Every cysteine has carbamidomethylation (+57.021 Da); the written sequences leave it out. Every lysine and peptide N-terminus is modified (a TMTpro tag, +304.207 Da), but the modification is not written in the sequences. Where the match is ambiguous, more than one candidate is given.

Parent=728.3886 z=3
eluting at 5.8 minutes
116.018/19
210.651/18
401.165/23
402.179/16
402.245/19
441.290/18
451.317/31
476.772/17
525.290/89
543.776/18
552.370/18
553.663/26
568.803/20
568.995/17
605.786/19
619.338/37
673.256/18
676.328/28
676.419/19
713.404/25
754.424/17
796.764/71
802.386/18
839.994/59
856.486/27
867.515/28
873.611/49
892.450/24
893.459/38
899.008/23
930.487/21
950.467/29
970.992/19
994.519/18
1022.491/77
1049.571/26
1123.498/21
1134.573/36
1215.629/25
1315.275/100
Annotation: 451.317 is y1; 552.370 is y2; 754.424 is y4; 476.772 is y6 2+; 1049.571 is y7; 525.290 is y7 2+; 619.338 is b3; 892.450 is b5; 1134.573 is b7; 401.165 is int PTSD
Putative peptide: NAELCEIPPTSDTK (99%)
Modifications: only the fixed ones
Formula: C81[13C]14H157N19[15N]4O32S
Matched intensity: 26%
Bond coverage: 7 of 13
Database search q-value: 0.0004
Protein's organism: Homo sapiens
Neutral mass: 2182.144 Da

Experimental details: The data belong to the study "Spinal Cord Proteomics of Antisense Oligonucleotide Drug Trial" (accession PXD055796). Species: Homo sapiens. Urea lysis, LysC/trypsin digestion, HLB desalting, TMT labelling with a pooled internal standard per batch, high-pH reversed-phase offline fractionation, nano C18 180-min gradient, data-dependent HCD MS/MS on Orbitrap Astral. Recorded for this sample: run type: fraction series; material: spinal cord tissue; extract: high-pH reversed-phase peptide fraction; fraction: 57. The peptides result from digestion with trypsin. Which instrument and fragmentation? Orbitrap Astral and HCD.